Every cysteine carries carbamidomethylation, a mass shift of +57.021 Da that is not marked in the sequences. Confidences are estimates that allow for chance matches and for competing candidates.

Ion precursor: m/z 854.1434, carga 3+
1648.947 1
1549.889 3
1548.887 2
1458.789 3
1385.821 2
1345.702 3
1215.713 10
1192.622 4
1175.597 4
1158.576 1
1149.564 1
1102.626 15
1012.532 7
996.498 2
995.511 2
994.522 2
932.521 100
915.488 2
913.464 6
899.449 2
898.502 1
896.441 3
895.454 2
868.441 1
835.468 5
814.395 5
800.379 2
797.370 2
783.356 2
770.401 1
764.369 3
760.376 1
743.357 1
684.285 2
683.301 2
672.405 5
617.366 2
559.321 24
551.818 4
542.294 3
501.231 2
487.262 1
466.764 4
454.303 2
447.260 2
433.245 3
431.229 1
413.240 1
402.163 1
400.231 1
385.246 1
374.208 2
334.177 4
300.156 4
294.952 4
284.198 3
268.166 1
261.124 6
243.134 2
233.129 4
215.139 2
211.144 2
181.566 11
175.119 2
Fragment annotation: 175.119 (y1+), 559.321 (y5+), 672.405 (y6+), 835.468 (y7+), 932.521 (y8+), 466.764 (y8++), 1102.626 (y9+), 551.818 (y9++), 1215.713 (y10+), 1385.821 (y11+), 1548.887 (y12+), 243.134 (b2+), 300.156 (b3+), 413.240 (b4+), 743.357 (b7+), 814.395 (b8+), 913.464 (b9+), 1012.532 (b10+), 1175.597 (b11+), 1345.702 (b12+), 1458.789 (b13+), 542.294 (y5-NH3+), 915.488 (y8-NH3+), 797.370 (b8-NH3+), 895.454 (b9-H2O+), 896.441 (b9-NH3+), 994.522 (b10-H2O+), 995.511 (b10-NH3+), 1158.576 (b11-NH3+), 215.139 (a2+), 385.246 (a4+), 211.144 (internal-IP), 233.129 (internal-PY-CO), 261.124 (internal-PY), 268.166 (internal-K(+42.01)P), 284.198 (internal-K(+42.01)L), 334.177 (internal-YK(+42.01)), 374.208 (internal-PYI), 402.163 (internal-TDNA), 431.229 (internal-K(+42.01)PY), 433.245 (internal-VYK(+42.01)), 447.260 (internal-YK(+42.01)L), 454.303 (internal-K(+42.01)LK(+42.01)), 617.366 (internal-YK(+42.01)LK(+42.01)), 1549.889 (y12+ iso1)
Leading candidate: IEGLTDNAVVYK(+42.01)LK(+42.01)PYIPSLSR (90%)
Modifications: acetylation on K12 and acetylation on K14
Calculated monoisotopic mass: 2559.3948 Da
Error: +5.3 ppm
Bonds covered: 15 of 21
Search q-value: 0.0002
Species: Saccharomyces cerevisiae

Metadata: The sample is from Saccharomyces cerevisiae. The sample: material: cells; medium: medium lacking leucine and uracil. The protein sample was treated with trypsin for digestion. Instrument and fragmentation method: Orbitrap Eclipse, HCD.